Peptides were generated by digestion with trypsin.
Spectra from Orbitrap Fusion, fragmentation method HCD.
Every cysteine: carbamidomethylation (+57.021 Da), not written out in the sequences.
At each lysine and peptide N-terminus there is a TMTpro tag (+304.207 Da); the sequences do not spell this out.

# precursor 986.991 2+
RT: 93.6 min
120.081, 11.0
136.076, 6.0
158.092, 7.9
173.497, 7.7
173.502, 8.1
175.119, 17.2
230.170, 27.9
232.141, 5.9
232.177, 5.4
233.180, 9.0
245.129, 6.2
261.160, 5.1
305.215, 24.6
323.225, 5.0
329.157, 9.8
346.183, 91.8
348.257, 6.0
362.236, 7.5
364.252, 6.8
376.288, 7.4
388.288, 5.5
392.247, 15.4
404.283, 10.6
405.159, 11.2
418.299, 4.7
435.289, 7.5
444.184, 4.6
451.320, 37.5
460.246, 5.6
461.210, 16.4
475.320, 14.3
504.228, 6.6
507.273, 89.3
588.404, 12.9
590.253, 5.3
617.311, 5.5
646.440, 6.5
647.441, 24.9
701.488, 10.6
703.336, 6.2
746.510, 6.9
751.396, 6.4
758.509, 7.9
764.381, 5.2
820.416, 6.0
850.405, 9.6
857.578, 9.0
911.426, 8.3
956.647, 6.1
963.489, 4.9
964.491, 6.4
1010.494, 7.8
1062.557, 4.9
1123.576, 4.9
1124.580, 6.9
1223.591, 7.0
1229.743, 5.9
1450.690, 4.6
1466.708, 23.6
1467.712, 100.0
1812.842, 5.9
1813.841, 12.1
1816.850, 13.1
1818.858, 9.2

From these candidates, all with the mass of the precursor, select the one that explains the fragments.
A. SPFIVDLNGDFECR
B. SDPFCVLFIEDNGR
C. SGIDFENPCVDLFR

B fits best. Tally of matched b and y ions: 2 for A, 16 for B and 2 for C.

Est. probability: 99%
Labelled peaks:
120.081 → immonium F
158.092 → y_1-NH3
175.119 → y_1
232.141 → y_2
245.129 → internal PF
261.160 → internal LF
305.215 → intact tag
329.157 → y_3-NH3
346.183 → y_3
364.252 → a_1
392.247 → b_1
405.159 → internal PFC
444.184 → y_4-NH3
461.210 → y_4
504.228 → internal PFCV
507.273 → b_2
590.253 → y_5
617.311 → internal PFCVL
703.336 → y_6
751.396 → b_4
764.381 → internal PFCVLF
850.405 → y_7
911.426 → b_5
963.489 → y_8
1010.494 → b_6
1062.557 → y_9
1123.576 → b_7
1466.708 → y_12